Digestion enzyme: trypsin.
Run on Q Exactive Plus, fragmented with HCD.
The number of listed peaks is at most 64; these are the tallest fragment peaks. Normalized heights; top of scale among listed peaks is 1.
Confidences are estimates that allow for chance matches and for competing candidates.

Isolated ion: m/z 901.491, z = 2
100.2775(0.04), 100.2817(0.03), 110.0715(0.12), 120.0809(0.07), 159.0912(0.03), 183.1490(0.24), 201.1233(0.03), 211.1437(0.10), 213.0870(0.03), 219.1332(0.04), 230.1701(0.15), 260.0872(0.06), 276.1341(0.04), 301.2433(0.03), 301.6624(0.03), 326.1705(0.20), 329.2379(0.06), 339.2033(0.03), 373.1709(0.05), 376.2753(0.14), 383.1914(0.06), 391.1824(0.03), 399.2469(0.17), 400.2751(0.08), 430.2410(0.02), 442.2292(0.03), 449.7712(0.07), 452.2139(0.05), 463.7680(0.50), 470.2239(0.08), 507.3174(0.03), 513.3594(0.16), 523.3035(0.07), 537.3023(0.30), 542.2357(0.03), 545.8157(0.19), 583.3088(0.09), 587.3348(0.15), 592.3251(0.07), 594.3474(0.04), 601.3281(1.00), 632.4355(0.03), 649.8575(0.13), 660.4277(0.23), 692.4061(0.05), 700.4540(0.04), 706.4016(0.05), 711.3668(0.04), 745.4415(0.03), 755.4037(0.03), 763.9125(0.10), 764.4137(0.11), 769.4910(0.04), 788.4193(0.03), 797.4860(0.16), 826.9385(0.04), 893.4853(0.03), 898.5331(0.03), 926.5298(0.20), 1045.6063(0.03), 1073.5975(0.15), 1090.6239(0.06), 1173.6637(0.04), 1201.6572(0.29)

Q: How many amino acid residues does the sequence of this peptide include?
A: 14 amino acid residues.

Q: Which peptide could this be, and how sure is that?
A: [+229.1629]-VALFHEFQPIDGSL
Match probability: 99%

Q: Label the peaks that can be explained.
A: 110.0715 [imm. H]; 120.0809 [imm. F]; 183.1490 [int(PI-CO)]; 201.1233 [y2-H2O]; 211.1437 [int(PI)]; 219.1332 [y2]; 230.1701 [intact tag]; 260.0872 [int(DGS)]; 276.1341 [int(FQ)]; 301.2433 [a1]; 326.1705 [int(PID)]; 329.2379 [b1]; 339.2033 [int(QPI)]; 373.1709 [y4-H2O]; 383.1914 [int(PIDG)]; 391.1824 [y4]; 400.2751 [b2]; 470.2239 [int(PIDGS)]; 513.3594 [b3]; 537.3023 [b7^2]; 542.2357 [int(HEFQ)]; 583.3088 [y6-H2O]; 592.3251 [b8-H2O^2]; 632.4355 [a4]; 649.8575 [b9^2]; 660.4277 [b4]; 706.4016 [b10^2]; 711.3668 [y7-H2O]; 755.4037 [b11-NH3^2]; 763.9125 [b11^2]; 764.4137 [b11^2+i]; 769.4910 [a5]; 797.4860 [b5]; 826.9385 [b13-H2O^2]; 898.5331 [a6]; 926.5298 [b6]; 1045.6063 [a7]; 1073.5975 [b7]; 1173.6637 [a8]; 1201.6572 [b8]